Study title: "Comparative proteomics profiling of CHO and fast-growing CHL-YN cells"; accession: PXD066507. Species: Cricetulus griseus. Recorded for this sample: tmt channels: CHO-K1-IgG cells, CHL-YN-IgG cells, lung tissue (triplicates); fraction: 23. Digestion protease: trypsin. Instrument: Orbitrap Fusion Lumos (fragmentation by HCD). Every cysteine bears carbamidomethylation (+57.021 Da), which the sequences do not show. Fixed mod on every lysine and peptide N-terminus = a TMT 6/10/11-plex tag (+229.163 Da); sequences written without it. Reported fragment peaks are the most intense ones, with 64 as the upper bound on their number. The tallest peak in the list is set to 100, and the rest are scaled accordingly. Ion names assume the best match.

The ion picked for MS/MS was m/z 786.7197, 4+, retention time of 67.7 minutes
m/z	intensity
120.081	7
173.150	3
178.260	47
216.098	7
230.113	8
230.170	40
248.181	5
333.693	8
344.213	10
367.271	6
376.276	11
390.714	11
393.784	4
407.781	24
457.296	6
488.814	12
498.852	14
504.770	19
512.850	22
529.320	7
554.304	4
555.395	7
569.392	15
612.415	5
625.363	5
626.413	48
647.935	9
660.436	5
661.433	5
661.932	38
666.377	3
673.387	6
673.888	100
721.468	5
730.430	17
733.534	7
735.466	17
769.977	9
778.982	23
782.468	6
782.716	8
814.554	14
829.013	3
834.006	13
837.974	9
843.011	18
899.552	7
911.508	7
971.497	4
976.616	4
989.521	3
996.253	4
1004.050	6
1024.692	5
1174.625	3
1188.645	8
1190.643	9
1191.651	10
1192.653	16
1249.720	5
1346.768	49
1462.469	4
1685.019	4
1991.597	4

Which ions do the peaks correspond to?
y1 = 376.276; y2 = 733.534; y2^2 = 367.271; y4 = 976.616; y4^2 = 488.814; y7 = 1249.720; y7^2 = 625.363; y8 = 1346.768; y8^2 = 673.888; y9^2 = 730.430; y11^2 = 837.974; y12^2 = 911.508; y14^2 = 1004.050; b1 = 344.213; b2 = 457.296; b3 = 814.554; b3^2 = 407.781; b5 = 1024.692; b5^2 = 512.850; b6^2 = 569.392; b7^2 = 626.413; b8^2 = 661.932; b9^2 = 735.466; b10^2 = 778.982; b11 = 1685.019; b11^2 = 843.011; b12^2 = 899.552; b10-18^2 = 769.977; b11-18^2 = 834.006; p-17^4 = 782.468; int. SQ = 216.098; imm(F) = 120.081; whole tag = 230.170; p-17^4 13C = 782.716

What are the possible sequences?
NIKPLLNAFSQLPGSENEKK (confidence 99%)